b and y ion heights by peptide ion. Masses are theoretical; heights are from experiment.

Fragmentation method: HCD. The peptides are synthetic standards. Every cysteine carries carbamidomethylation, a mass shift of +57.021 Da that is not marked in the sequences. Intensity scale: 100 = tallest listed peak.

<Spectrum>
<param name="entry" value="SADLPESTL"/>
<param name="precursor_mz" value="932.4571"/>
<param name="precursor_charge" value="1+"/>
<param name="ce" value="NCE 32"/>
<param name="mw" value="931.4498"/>
<mass>159.0764 233.1496 274.1034 320.1816 387.1874 449.2242 484.2402 546.2770 613.2828 659.3610 700.3148</mass>
<intensity>6.0 4.0 65.0 6.0 12.0 4.0 5.0 100.0 3.0 6.0 2.0</intensity>
<ann>"b2+" "y2+" "b3+" "y3+" "b4+" "y4+" "b5+" "y5+" "b6+" "y6+" "b7+"</ann>
</Spectrum>

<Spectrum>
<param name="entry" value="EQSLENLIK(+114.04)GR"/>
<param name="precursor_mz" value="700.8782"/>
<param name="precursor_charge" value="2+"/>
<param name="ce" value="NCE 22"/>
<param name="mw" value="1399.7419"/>
<mass>232.1404 258.1085 345.1405 458.2245 472.2696 474.2783 528.8116 572.3276 587.2672 587.3624 636.3569 927.4782 943.5320 1056.6160 1143.6481 1169.6161 1226.6376</mass>
<intensity>90.0 44.0 16.0 11.0 4.0 100.0 8.0 33.0 17.0 81.0 9.0 19.0 84.0 25.0 79.0 30.0 4.0</intensity>
<ann>"y2+" "b2+" "b3+" "b4+" "y7++" "y3+" "y8++" "y9++" "b5+" "y4+" "y10++" "b8+" "y7+" "y8+" "y9+" "b9+" "b10+"</ann>
</Spectrum>

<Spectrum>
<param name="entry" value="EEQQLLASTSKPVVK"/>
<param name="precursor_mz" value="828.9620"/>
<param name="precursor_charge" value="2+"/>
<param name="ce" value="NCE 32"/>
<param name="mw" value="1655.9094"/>
<mass>147.1128 246.1812 259.0925 345.2496 387.1510 442.3024 458.7767 515.2096 570.3973 571.8608 628.2937 635.8901 657.4294 699.9194 741.3777 758.4771 812.4149 845.5091 916.5462 1029.6302 1142.7144 1270.7729</mass>
<intensity>18.0 22.0 10.0 3.0 18.0 80.0 3.0 29.0 8.0 3.0 29.0 4.0 11.0 6.0 9.0 16.0 5.0 61.0 100.0 91.0 36.0 13.0</intensity>
<ann>"y1+" "y2+" "b2+" "y3+" "b3+" "y4+" "y9++" "b4+" "y5+" "y11++" "b5+" "y12++" "y6+" "y13++" "b6+" "y7+" "b7+" "y8+" "y9+" "y10+" "y11+" "y12+"</ann>
</Spectrum>

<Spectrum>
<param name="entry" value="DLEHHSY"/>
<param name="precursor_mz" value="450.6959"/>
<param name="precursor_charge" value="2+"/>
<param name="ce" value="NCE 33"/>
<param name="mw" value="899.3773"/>
<mass>182.0812 229.1183 269.1132 272.1191 316.6430 336.6404 358.1609 360.1590 393.1825 406.1721 495.2198 543.2310 632.2787 672.2736 719.3107 785.3577</mass>
<intensity>61.0 35.0 29.0 6.0 8.0 3.0 10.0 8.0 19.0 100.0 26.0 34.0 22.0 38.0 11.0 3.0</intensity>
<ann>"y1+" "b2+" "y2+" "y4++" "b5++" "y5++" "b3+" "b6++" "y6++" "y3+" "b4+" "y4+" "b5+" "y5+" "b6+" "y6+"</ann>
</Spectrum>

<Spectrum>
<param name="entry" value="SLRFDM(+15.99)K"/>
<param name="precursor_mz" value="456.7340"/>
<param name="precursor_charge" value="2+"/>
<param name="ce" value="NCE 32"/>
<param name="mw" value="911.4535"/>
<mass>147.1128 201.1234 294.1482 310.1635 357.2245 504.2929 556.2436 619.3198 712.3447 766.3552</mass>
<intensity>18.0 5.0 21.0 3.0 8.0 2.0 3.0 100.0 2.0 7.0</intensity>
<ann>"y1+" "b2+" "y2+" "b5++" "b3+" "b4+" "y4+" "b5+" "y5+" "b6+"</ann>
</Spectrum>

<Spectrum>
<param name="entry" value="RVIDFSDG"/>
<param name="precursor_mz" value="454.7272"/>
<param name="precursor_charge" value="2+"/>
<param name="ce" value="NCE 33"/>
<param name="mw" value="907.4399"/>
<mass>191.0663 256.1768 278.0983 369.2609 484.2878 631.3562 718.3882 833.4152</mass>
<intensity>23.0 5.0 2.0 14.0 100.0 30.0 18.0 4.0</intensity>
<ann>"y2+" "b2+" "y3+" "b3+" "b4+" "b5+" "b6+" "b7+"</ann>
</Spectrum>

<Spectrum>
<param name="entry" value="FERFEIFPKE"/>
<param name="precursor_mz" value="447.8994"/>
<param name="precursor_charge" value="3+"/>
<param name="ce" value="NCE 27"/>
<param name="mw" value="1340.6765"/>
<mass>148.0604 187.1077 217.1133 260.6419 276.1554 277.1183 290.6476 355.1689 373.2082 411.7109 433.2194 520.2766 533.2900 580.2878 597.8190 633.3607 709.3304 762.4033 822.4145 969.4828</mass>
<intensity>13.0 5.0 1.0 9.0 21.0 5.0 2.0 21.0 100.0 5.0 11.0 48.0 21.0 9.0 54.0 12.0 80.0 2.0 77.0 11.0</intensity>
<ann>"y1+" "y3++" "b3++" "y4++" "y2+" "b2+" "b4++" "b5++" "y3+" "b6++" "b3+" "y4+" "y8++" "b4+" "b9++" "y5+" "b5+" "y6+" "b6+" "b7+"</ann>
</Spectrum>

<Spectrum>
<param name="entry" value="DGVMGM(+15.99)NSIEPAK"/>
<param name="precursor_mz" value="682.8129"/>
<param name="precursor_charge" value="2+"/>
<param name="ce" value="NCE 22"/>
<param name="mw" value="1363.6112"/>
<mass>147.1128 173.0557 272.1241 315.2027 403.1646 444.2453 460.1860 481.7342 547.2545 557.3293 596.7887 607.2214 625.2994 644.3614 721.2643 758.4043 808.2964 905.4397 921.3805 962.4612 1050.4231 1093.5016 1218.5129</mass>
<intensity>9.0 5.0 82.0 100.0 17.0 28.0 4.0 2.0 90.0 5.0 18.0 6.0 4.0 7.0 5.0 14.0 5.0 11.0 9.0 92.0 42.0 76.0 4.0</intensity>
<ann>"y1+" "b2+" "b3+" "y3+" "b4+" "y4+" "b5+" "y9++" "y10++" "y5+" "y11++" "b6+" "y12++" "y6+" "b7+" "y7+" "b8+" "y8+" "b9+" "y9+" "b10+" "y10+" "b12+"</ann>
</Spectrum>

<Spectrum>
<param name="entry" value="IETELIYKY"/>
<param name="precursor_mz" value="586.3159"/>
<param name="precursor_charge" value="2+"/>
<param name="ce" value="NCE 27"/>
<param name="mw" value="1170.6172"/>
<mass>182.0812 243.1339 310.1761 344.1816 465.2526 473.2395 495.7790 586.3083 699.3923 828.4502 862.4557 929.4979 990.5506 1058.5404</mass>
<intensity>11.0 65.0 19.0 13.0 4.0 29.0 2.0 47.0 24.0 12.0 6.0 100.0 3.0 31.0</intensity>
<ann>"y1+" "b2+" "y2+" "b3+" "y7++" "y3+" "b8++" "b5+" "b6+" "y6+" "b7+" "y7+" "b8+" "y8+"</ann>
</Spectrum>

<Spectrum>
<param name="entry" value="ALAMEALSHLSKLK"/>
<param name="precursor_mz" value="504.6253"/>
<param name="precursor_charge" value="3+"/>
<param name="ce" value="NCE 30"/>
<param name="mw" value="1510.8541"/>
<mass>147.1128 185.1284 256.1656 260.1969 363.2371 406.7531 463.2951 475.3239 498.8137 516.2487 563.3350 588.4079 628.8552 664.3738 720.9158 725.4669 812.4988 925.5829 996.6201 1125.6626</mass>
<intensity>7.0 35.0 8.0 5.0 1.0 2.0 3.0 4.0 11.0 2.0 23.0 4.0 35.0 100.0 5.0 6.0 15.0 6.0 7.0 6.0</intensity>
<ann>"y1+" "b2+" "b3+" "y2+" "y6++" "y7++" "y8++" "y4+" "y9++" "b5+" "y10++" "y5+" "y11++" "y12++" "y13++" "y6+" "y7+" "y8+" "y9+" "y10+"</ann>
</Spectrum>

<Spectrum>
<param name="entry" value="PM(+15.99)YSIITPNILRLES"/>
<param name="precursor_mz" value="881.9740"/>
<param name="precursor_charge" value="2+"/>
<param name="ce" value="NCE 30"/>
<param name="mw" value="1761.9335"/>
<mass>245.0954 408.1588 495.1908 504.2776 608.2748 617.3617 708.3894 721.3589 730.4457 764.9315 822.4066 829.4528 844.4887 941.5414 1042.5891 1155.6732 1268.7573 1355.7893 1518.8527 1665.8881</mass>
<intensity>100.0 42.0 32.0 7.0 21.0 9.0 3.0 12.0 3.0 1.0 7.0 3.0 2.0 78.0 73.0 76.0 23.0 25.0 29.0 1.0</intensity>
<ann>"b2+" "b3+" "b4+" "y4+" "b5+" "y5+" "b12++" "b6+" "y6+" "b13++" "b7+" "b14++" "y7+" "y8+" "y9+" "y10+" "y11+" "y12+" "y13+" "y14+"</ann>
</Spectrum>

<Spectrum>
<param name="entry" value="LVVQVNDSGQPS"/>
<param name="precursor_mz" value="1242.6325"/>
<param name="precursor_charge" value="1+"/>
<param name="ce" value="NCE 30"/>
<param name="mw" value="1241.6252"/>
<mass>203.1026 213.1598 312.2282 440.2867 539.3552 653.3981 768.4250 855.4570 912.4785 1040.5371</mass>
<intensity>17.0 54.0 31.0 100.0 51.0 12.0 22.0 13.0 17.0 25.0</intensity>
<ann>"y2+" "b2+" "b3+" "b4+" "b5+" "b6+" "b7+" "b8+" "b9+" "b10+"</ann>
</Spectrum>

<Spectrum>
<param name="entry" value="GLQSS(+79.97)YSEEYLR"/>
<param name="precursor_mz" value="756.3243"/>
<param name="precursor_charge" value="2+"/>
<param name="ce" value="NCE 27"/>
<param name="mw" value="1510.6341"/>
<mass>171.1128 175.1190 288.2030 299.1714 451.2664 580.3090 671.2715 709.3515 796.3835 959.4469 1126.4452 1213.4773</mass>
<intensity>45.0 38.0 24.0 45.0 29.0 32.0 36.0 39.0 100.0 45.0 34.0 53.0</intensity>
<ann>"b2+" "y1+" "y2+" "b3+" "y3+" "y4+" "y10++" "y5+" "y6+" "y7+" "y8+" "y9+"</ann>
</Spectrum>

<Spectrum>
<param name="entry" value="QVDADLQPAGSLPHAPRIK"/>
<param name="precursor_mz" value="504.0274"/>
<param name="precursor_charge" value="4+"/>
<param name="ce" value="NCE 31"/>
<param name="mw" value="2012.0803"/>
<mass>147.1128 228.1343 343.1612 361.2270 409.7534 414.1983 415.2472 466.2954 509.8115 513.3508 529.2253 538.3222 573.8408 584.3879 622.3671 642.3093 721.4468 770.3679 818.4995 931.5836 1018.6156 1075.6371 1146.6742</mass>
<intensity>1.0 5.0 3.0 3.0 19.0 4.0 26.0 2.0 3.0 20.0 48.0 20.0 22.0 14.0 100.0 14.0 7.0 2.0 57.0 3.0 2.0 5.0 2.0</intensity>
<ann>"y1+" "b2+" "b3+" "y6++" "y7++" "b4+" "y12+++" "y8++" "y9++" "y4+" "b5+" "y10++" "y11++" "y5+" "y12++" "b6+" "y6+" "b7+" "y7+" "y8+" "y9+" "y10+" "y11+"</ann>
</Spectrum>